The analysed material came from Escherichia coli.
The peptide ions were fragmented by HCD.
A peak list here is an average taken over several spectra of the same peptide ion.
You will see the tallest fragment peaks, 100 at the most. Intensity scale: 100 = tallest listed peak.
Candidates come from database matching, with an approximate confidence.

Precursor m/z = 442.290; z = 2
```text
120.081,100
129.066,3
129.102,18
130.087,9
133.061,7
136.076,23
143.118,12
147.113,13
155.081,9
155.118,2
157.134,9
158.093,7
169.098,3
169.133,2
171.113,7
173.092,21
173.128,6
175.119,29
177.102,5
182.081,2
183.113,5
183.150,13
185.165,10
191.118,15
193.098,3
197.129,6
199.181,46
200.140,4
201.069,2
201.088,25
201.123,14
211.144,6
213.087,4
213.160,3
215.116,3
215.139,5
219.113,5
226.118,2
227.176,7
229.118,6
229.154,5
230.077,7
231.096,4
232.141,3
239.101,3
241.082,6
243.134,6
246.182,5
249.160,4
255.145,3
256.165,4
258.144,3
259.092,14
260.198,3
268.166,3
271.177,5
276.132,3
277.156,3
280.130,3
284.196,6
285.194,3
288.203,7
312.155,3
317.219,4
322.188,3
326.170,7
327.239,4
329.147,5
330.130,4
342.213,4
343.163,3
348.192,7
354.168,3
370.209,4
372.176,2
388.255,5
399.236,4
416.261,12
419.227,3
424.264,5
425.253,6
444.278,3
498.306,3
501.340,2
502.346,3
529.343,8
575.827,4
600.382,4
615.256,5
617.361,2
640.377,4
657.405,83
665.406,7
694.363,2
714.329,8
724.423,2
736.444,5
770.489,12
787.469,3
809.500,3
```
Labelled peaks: 158.093 (y1-NH3), 175.119 (y1), 199.181 (a2), 227.176 (b2), 271.177 (y2-NH3), 284.196 (b3), 288.203 (y2), 342.213 (y3-NH3), 399.236 (y4-NH3), 416.261 (y4), 529.343 (y5), 600.382 (y6), 640.377 (y7-NH3), 657.405 (y7), 770.489 (y8)
Ranking:
* IIGAIGALR (firm)
Elemental formula: C40H74N12O10